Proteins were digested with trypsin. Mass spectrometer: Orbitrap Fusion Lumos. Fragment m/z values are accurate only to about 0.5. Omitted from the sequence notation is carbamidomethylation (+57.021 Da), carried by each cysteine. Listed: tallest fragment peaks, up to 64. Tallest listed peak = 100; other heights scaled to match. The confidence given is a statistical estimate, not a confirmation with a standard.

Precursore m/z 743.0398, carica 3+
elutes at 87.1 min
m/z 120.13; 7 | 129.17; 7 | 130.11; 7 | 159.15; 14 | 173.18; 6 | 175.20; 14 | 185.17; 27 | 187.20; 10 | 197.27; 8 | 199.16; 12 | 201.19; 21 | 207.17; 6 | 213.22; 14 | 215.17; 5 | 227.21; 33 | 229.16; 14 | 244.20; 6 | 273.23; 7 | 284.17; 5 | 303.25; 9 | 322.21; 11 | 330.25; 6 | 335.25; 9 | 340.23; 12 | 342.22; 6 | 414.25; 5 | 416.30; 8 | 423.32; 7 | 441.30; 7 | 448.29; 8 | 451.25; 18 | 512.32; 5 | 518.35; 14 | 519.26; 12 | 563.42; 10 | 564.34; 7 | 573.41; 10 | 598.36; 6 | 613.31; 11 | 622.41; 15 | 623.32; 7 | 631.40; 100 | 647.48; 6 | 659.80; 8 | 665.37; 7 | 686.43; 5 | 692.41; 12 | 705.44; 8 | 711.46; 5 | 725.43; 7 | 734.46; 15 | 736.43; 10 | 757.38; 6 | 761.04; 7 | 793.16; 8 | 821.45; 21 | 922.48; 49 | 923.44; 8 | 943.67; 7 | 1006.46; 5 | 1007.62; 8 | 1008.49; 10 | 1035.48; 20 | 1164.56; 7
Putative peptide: VLLDEHQLSWDDAWAITSK
Posterior probability: 0.50
Runners-up: VLIDEHQLSWDDAWAITSK, probability 0.50
Neutral mass: 2226.098 Da
Assigned peaks, taking the likeliest candidate: 631.40 [y11-18^2+]; 185.17 [a2]; 1035.48 [b9]; 159.15 [Imm-W]; 213.22 [b2]; 518.35 [b9^2+]; 335.25 [y3]; 659.80 [b11-18^2+]; 705.44 [y6]; 448.29 [y4]; 423.32 [b4-18]; 761.04 [y13^2+]; 441.30 [b4]; 130.11 [y1-17]; 1006.46 [y9]